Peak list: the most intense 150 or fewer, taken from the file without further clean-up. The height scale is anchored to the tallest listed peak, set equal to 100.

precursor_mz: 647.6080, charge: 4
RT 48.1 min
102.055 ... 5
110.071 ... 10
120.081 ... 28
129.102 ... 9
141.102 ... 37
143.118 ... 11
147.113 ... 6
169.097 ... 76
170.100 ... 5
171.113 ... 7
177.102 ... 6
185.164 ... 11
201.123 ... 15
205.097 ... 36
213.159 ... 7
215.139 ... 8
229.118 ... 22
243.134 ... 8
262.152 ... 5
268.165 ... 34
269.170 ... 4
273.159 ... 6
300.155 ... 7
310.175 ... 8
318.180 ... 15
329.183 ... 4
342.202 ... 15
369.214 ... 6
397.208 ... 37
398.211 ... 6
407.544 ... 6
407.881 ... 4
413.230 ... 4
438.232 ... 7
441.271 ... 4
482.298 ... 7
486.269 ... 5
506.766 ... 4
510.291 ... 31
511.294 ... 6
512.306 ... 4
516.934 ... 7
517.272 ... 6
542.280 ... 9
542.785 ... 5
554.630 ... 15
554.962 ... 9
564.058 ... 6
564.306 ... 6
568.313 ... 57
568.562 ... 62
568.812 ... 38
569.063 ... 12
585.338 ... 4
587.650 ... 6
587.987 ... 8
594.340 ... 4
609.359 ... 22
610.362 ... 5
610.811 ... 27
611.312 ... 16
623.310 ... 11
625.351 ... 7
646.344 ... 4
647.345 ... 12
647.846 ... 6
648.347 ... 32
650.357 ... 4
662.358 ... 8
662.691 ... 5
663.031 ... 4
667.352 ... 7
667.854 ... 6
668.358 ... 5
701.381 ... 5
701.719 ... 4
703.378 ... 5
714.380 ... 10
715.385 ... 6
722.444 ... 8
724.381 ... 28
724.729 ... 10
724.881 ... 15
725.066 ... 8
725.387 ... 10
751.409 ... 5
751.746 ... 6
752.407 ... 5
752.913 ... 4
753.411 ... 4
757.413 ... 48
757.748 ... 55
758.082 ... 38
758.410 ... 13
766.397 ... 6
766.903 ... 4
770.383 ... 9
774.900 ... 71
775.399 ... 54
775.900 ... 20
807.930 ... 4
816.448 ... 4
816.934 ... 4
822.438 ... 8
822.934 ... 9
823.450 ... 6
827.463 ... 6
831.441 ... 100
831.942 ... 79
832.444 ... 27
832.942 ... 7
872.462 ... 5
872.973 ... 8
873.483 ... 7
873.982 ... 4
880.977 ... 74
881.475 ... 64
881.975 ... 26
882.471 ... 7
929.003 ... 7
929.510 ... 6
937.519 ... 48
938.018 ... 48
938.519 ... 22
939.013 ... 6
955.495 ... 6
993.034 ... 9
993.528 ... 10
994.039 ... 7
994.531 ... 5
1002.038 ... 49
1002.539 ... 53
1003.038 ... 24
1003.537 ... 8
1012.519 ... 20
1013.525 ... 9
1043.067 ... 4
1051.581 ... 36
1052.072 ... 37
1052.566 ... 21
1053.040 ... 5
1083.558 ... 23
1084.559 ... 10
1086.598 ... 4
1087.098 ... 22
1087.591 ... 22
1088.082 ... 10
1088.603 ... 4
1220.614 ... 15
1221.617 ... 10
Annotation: y1 at 147.113, y2 at 310.175, y4 at 438.232, y6 at 623.310, y7 at 770.383, y9 at 955.495, y10 at 1012.519, y10^2 at 506.766, y11 at 1083.558, y11^2 at 542.280, y12 at 1220.614, y12^2 at 610.811, y12^3 at 407.544, y13^2 at 667.352, y14^2 at 724.381, y15^2 at 774.900, y15^3 at 516.934, y16^2 at 831.441, y16^3 at 554.630, y17^2 at 880.977, y17^3 at 587.650, y18^2 at 937.519, y18^3 at 625.351, y19^2 at 1002.038, y20^2 at 1051.581, y20^3 at 701.381, y21^2 at 1087.098, y22^3 at 757.413, y22^4 at 568.313, b2 at 205.097, b3 at 318.180, b5 at 486.269, b6 at 585.338, b7 at 714.380, b8 at 827.463, y1-H2O at 129.102, y16-H2O^2 at 822.438, y16-NH3^2 at 822.934, y17-NH3^2 at 872.462, y18-NH3^2 at 929.003, y19-H2O^2 at 993.034, y20-NH3^2 at 1043.067, a2 at 177.102, internal PA-CO at 141.102, internal GI-CO at 143.118, internal PA at 169.097, internal GI at 171.113, internal LV-CO at 185.164, internal VE-CO at 201.123, internal LV at 213.159, internal LT at 215.139, internal VE at 229.118, internal EL at 243.134, internal GIP at 268.165, internal AVE at 300.155, internal LTN at 329.183, internal VEL at 342.202, internal PAVE at 397.208, internal VELV at 441.271, internal PAVEL at 510.291, internal PAVELV at 609.359, imm E at 102.055, imm H at 110.071, imm F at 120.081, internal PA iso1 at 170.100, internal GIP iso1 at 269.170, internal PAVE iso1 at 398.211, y12^3 iso1 at 407.881, internal PAVEL iso1 at 511.294, y15^3 iso1 at 517.272, y11^2 iso1 at 542.785, y16^3 iso1 at 554.962, y22^4 iso1 at 568.562, y22^4 iso2 at 568.812, y22^4 iso3 at 569.063, y17^3 iso1 at 587.987, internal PAVELV iso1 at 610.362, y12^2 iso1 at 611.312, y13^2 iso1 at 667.854, y13^2 iso2 at 668.358, y20^3 iso1 at 701.719, b7 iso1 at 715.385, y14^2 iso1 at 724.881, y14^2 iso2 at 725.387, y22^3 iso1 at 757.748, y22^3 iso2 at 758.082, y22^3 iso3 at 758.410, y15^2 iso1 at 775.399, y15^2 iso2 at 775.900, y16^2 iso1 at 831.942, y16^2 iso2 at 832.444, y16^2 iso3 at 832.942, y17^2 iso1 at 881.475, y17^2 iso2 at 881.975, y17^2 iso3 at 882.471, y18-NH3^2 iso1 at 929.510, y18^2 iso1 at 938.018, y18^2 iso2 at 938.519, y18^2 iso3 at 939.013, y19-H2O^2 iso1 at 993.528, y19^2 iso1 at 1002.539, y19^2 iso2 at 1003.038, y19^2 iso3 at 1003.537, y10 iso1 at 1013.525, y11 iso1 at 1084.559, y21^2 iso1 at 1087.591, y12 iso1 at 1221.617
Sequence: FGIPAVELVLTNLHAGGKFGQGAYK (0.99)
Mods: none; Monoisotopic mass: 2586.3958 Da; Share of listed intensity explained: 87%; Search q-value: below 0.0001; Protein match: DNA gyrase subunit B (gyrB, B2URM5); Species: Akkermansia muciniphila

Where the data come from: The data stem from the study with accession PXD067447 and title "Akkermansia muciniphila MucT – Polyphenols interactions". The sample under study is from Akkermansia muciniphila ATCC BAA-835. The proteins were cleaved with trypsin. The peptide ions were fragmented by HCD; the mass spectrometer was Orbitrap Exploris 480.